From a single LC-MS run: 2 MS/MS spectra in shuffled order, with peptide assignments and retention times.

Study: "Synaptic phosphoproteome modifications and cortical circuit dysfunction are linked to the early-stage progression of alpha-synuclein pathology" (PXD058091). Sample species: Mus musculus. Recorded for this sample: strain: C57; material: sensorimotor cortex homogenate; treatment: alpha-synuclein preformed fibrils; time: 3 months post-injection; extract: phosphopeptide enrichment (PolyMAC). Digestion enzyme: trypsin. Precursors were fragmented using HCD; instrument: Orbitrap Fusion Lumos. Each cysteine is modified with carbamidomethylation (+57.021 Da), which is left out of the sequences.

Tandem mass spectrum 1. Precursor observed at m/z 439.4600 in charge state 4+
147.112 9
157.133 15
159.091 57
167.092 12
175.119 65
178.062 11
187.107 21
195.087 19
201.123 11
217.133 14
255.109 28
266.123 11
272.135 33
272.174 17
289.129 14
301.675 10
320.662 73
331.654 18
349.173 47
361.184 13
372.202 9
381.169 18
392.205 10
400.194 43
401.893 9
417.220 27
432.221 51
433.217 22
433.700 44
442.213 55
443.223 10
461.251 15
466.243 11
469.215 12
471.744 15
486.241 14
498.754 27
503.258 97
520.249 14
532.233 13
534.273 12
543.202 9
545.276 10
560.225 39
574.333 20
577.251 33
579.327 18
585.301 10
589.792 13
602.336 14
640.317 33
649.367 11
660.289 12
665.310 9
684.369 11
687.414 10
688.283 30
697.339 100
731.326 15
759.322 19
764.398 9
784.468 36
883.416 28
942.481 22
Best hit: DRQCQALWGHAAADR
Match probability: 99%
Alternatives: -
Peak labels: y7 (697.339) | y5 (503.258) | y6(2+) (320.662) | y1 (175.119) | imm. W (159.091) | y8(2+) (442.213) | y4 (432.221) | y7(2+) (349.173) | y8-NH3(2+) (433.700) | b3 (400.194) | b4 (560.225) | b2 (272.135) | y6 (640.317) | b5 (688.283) | y8 (883.416) | b2-NH3 (255.109) | y9(2+) (498.754) | internal-GH (195.087) | b6 (759.322) | internal-WGH (381.169) | a6 (731.326) | y3 (361.184) | a4 (532.233) | y11-NH3(2+) (589.792) | a5 (660.289) | internal-GH-CO (167.092) | y10(2+) (534.273) | internal-GHA (266.123) | b4-NH3 (543.202) | a3 (372.202)
RT (min): 24.1

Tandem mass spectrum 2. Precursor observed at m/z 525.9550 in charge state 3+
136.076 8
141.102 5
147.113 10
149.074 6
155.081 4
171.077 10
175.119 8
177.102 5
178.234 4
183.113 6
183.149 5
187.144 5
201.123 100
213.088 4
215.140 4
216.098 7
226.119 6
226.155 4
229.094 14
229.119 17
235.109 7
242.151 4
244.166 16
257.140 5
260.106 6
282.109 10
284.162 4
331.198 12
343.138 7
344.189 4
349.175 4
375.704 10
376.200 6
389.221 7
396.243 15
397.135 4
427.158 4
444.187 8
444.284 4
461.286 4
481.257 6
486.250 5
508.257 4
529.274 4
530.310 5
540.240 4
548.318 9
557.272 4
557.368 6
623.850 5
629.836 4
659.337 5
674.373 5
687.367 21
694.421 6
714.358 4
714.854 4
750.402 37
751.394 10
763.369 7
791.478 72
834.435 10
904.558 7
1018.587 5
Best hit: DLTNNNIPHLLSPK
Match probability: 99%
Alternatives: -
Peak labels: a2 (201.123) | y7 (791.478) | b2 (229.119) | y2 (244.166) | y7(2+) (396.243) | internal-NN (229.094) | y3 (331.198) | y1 (147.113) | internal-PHLLS (548.318) | internal-TNNN (444.187) | internal-NNN (343.138) | internal-TN (216.098) | y8 (904.558) | y6 (694.421) | y5 (557.368) | y11(2+) (623.850) | internal-LT-CO (187.144) | y12(2+) (674.373) | internal-IPHL (461.286) | y4 (444.284) | internal-LT (215.140) | b5-H2O (540.240) | y2-H2O (226.155)
RT (min): 57.6